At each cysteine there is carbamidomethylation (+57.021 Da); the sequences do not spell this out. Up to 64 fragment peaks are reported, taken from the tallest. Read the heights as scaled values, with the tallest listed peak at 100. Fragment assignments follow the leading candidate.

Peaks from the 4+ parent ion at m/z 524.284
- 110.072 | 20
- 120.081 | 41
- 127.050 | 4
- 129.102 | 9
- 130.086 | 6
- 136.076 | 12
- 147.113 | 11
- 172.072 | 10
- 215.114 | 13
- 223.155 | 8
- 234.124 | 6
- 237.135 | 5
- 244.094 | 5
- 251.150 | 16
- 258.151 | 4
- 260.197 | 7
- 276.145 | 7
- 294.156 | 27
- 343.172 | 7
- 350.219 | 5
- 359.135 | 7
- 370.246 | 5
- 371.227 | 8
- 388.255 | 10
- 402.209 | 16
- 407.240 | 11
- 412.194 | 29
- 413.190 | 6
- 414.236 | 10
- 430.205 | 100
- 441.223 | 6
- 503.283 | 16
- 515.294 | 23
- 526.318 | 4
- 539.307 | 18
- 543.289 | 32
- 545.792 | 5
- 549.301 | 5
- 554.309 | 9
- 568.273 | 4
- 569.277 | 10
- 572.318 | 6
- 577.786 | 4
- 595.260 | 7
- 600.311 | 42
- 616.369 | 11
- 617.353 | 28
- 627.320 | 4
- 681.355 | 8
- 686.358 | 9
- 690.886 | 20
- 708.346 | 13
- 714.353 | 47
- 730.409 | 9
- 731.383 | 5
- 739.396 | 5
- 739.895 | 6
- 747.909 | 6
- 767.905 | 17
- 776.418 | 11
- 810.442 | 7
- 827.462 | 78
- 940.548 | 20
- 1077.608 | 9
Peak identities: imm. H 110.07, imm. F 120.08, y1-H2O 129.10, y1-NH3 130.09, y1 147.11, internal GN 172.07, internal HL-CO 223.16, internal VH 237.14, internal DQ 244.09, internal HL 251.15, y2 260.20, internal GVH 294.16, b3 343.17, internal VHL 350.22, y3-H2O 370.25, y3-NH3 371.23, y3 388.26, a4 402.21, internal GVHL 407.24, b4-H2O 412.19, y7^2+ 414.24, b4 430.21, internal FGVH 441.22, y4 503.28, a5 515.29, y9^2+ 539.31, b5 543.29, internal PNLDQ 568.27, b11-NH3^2+ 569.28, a6 572.32, b11^2+ 577.79, b6 600.31, y5 616.37, y11^2+ 617.35, internal PNLDQL 681.36, a7 686.36, y12^2+ 690.89, b7 714.35, y6 730.41, y13-NH3^2+ 739.40, y13-NH3^2+ iso1 739.90, y13^2+ 747.91, y14-NH3^2+ 767.91, y14^2+ 776.42, y7-NH3 810.44, y7 827.46, y8 940.55, y9 1077.61
Best candidate: REGSLGNFGVHLPNLDQLK (99%)
PTMs: none | Molecular formula: C92H148N28O28 | Calculated monoisotopic mass: 2093.1018 Da | Share of listed intensity explained: 88% | Observed mass: 2093.107 Da

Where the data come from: The sample derives from Homo sapiens. For these spectra the fragmentation method was HCD.